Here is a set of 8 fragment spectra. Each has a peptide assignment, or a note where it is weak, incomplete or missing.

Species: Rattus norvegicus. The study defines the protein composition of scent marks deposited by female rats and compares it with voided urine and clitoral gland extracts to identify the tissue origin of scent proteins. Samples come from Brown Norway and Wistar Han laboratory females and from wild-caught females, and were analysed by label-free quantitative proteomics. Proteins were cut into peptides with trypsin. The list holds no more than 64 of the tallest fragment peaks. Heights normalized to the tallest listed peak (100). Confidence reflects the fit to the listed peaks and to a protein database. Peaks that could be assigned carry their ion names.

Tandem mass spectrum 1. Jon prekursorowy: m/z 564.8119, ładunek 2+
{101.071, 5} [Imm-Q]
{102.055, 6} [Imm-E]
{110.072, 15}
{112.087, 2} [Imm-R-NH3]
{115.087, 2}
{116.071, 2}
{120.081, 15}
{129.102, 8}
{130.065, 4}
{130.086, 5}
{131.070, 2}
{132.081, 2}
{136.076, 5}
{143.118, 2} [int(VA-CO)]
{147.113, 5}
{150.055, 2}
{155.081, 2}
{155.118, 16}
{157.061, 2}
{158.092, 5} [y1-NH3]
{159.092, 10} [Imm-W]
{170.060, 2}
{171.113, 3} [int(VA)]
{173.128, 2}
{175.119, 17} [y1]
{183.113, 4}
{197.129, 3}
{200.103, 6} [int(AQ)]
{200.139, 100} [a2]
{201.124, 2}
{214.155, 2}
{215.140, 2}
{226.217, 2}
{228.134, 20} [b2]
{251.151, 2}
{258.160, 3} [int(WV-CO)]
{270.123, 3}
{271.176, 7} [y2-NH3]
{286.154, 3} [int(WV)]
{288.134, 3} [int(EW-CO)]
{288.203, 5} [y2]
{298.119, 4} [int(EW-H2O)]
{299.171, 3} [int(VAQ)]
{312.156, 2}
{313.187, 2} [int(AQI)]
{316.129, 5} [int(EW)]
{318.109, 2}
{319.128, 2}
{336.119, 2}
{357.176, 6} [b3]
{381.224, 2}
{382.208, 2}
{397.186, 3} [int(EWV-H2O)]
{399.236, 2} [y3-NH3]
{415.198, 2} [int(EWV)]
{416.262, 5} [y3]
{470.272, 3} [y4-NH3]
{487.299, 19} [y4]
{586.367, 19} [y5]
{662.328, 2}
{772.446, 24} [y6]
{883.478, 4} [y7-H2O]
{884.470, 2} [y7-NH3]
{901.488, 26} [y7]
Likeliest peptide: [+57.0215]-GLEWVAQIR
Confidence: 0.70

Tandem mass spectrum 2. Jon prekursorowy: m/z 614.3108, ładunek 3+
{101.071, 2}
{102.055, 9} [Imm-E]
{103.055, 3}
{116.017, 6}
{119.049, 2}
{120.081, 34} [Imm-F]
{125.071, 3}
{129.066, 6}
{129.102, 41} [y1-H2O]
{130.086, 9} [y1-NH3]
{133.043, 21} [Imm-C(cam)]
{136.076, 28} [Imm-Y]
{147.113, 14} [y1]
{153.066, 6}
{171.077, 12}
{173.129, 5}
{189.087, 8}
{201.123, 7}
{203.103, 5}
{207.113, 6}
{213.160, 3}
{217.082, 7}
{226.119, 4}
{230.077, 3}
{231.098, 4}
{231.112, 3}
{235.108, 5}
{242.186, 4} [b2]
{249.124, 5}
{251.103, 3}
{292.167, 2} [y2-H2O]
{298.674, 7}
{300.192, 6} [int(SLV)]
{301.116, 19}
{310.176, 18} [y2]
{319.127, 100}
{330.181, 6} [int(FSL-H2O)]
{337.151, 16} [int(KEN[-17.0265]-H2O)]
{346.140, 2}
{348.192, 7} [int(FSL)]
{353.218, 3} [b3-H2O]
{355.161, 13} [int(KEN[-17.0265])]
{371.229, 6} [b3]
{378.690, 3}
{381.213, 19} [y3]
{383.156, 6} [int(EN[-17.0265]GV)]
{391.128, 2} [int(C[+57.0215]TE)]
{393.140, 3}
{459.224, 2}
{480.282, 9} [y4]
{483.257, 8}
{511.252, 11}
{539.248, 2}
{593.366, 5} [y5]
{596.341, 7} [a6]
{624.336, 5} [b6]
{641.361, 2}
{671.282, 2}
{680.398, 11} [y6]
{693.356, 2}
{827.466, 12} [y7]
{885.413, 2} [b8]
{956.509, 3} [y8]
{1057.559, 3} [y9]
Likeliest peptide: IKEN[-17.0265]GVC[+57.0215]TEFSLVAYK
Confidence: 0.70

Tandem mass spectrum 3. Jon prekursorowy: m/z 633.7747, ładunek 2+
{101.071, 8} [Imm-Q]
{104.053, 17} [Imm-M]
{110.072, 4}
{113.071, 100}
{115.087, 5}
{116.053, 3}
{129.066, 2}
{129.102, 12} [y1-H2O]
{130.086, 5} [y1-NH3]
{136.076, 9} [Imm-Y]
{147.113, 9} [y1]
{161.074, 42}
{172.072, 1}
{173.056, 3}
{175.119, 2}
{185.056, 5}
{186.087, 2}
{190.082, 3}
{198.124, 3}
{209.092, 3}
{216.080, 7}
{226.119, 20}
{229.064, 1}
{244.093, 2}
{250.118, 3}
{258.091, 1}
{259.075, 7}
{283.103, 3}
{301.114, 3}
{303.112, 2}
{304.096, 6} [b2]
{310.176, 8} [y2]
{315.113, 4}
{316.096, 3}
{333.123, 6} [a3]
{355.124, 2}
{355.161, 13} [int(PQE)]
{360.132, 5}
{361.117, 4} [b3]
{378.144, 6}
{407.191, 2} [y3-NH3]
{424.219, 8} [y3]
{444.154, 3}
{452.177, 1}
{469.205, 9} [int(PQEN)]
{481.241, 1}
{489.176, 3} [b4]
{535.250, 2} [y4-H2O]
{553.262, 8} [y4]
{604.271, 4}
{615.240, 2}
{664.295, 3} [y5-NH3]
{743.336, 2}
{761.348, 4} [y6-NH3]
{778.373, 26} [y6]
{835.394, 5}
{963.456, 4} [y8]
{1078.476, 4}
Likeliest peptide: [+42.0106]-M[+15.9949]NGQPQENYK
Confidence: 0.90
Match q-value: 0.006

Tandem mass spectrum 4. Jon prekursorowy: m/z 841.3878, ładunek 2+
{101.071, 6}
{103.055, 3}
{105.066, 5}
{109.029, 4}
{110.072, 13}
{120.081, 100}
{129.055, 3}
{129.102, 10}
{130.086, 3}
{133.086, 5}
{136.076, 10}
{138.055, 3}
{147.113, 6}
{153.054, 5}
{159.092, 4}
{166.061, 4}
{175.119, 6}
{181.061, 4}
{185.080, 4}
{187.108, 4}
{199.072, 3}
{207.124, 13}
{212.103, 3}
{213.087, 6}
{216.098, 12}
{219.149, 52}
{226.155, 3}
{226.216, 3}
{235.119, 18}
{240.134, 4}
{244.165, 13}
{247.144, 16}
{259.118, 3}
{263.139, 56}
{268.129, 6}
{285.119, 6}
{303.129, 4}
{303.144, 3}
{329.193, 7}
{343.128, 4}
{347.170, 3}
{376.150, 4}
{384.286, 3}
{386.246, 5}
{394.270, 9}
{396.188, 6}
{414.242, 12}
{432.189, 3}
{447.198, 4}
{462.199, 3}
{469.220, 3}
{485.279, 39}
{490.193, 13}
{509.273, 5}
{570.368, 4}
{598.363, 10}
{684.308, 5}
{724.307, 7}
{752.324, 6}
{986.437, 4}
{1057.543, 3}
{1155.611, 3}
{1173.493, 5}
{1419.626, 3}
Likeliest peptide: unidentified

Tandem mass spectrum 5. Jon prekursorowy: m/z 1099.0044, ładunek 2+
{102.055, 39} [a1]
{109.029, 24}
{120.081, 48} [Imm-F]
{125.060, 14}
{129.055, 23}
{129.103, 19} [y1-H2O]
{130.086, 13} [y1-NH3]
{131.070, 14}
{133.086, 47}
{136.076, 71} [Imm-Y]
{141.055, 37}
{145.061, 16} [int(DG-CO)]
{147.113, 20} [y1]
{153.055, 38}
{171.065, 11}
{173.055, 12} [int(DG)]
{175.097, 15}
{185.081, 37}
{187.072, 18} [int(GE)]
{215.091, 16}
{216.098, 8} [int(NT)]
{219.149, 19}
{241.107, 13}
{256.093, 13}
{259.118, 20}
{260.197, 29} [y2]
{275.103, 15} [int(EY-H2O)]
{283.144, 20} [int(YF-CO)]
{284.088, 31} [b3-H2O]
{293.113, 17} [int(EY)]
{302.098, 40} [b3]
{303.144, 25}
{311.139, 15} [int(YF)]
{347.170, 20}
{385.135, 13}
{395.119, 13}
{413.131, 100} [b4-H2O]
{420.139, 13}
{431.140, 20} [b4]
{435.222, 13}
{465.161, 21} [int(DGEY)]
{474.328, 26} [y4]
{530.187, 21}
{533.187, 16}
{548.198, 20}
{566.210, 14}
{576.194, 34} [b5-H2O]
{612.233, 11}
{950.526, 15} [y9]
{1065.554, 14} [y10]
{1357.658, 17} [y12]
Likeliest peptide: EDGEYFVEYDGGNTFTILK
Confidence: 0.90
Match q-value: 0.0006 | Cleavage: one end was not made by the enzyme

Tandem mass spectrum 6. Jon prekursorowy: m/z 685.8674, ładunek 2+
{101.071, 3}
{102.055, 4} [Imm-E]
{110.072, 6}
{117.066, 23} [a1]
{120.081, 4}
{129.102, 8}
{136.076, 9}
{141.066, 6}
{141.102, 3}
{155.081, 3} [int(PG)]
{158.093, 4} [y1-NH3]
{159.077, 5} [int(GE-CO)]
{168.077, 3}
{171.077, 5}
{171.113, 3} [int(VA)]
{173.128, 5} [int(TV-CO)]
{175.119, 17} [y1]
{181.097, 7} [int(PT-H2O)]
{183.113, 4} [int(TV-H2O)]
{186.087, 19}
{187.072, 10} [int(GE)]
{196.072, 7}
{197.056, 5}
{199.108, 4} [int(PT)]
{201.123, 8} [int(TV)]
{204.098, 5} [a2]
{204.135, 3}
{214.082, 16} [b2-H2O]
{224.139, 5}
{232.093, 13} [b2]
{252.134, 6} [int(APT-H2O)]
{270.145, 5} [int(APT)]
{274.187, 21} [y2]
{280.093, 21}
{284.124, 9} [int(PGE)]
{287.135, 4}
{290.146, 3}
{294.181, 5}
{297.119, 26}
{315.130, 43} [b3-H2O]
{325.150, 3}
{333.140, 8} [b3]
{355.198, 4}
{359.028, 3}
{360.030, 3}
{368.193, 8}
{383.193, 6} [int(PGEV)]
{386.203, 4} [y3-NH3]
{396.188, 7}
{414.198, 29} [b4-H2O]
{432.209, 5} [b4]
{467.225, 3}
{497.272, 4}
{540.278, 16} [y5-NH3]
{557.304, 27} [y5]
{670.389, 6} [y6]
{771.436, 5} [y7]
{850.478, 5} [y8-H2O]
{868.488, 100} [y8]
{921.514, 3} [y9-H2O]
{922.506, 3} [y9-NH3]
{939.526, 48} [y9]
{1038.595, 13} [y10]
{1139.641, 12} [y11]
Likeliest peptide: [+57.0215]-SSTVAPTLPGEVR
Confidence: 0.70

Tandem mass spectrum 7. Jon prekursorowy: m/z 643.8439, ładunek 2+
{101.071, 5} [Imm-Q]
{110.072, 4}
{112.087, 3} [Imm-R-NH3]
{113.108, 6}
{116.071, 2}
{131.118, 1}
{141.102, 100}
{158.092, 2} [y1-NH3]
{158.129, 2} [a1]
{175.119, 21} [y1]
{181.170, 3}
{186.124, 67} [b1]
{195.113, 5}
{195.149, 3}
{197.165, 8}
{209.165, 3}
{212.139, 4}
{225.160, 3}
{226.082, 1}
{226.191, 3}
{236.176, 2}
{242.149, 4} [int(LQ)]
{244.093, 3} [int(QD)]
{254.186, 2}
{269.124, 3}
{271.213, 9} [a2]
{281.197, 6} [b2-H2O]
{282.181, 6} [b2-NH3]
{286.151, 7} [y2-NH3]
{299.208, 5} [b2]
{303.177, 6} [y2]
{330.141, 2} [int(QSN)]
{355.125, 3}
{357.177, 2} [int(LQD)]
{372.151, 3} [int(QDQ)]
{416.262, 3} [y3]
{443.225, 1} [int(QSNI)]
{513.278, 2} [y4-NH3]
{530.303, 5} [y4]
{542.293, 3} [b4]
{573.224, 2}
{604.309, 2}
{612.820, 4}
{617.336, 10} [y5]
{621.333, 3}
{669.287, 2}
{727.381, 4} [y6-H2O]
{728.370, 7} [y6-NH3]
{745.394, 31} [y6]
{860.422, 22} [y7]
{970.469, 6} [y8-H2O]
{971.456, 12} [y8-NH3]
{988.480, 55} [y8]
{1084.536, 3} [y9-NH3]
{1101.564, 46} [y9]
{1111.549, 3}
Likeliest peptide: [+57.0215]-KLQDQSNIQR
Confidence: 0.85
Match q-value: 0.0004

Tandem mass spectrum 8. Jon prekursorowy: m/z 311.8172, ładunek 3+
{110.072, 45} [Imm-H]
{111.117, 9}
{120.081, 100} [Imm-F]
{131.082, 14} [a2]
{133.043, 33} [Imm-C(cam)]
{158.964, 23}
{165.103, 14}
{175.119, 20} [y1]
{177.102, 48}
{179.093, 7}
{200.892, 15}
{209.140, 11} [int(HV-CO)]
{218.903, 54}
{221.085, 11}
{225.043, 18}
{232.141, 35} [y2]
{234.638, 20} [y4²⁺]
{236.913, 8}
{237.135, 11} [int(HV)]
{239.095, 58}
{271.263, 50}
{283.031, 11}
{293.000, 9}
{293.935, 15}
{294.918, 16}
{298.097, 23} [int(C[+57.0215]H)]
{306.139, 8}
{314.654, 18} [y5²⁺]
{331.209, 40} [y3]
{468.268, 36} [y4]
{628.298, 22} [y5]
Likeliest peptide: TGFC[+57.0215]HVGR
Confidence: 0.99
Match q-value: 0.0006 | Cleavage: one end was not made by the enzyme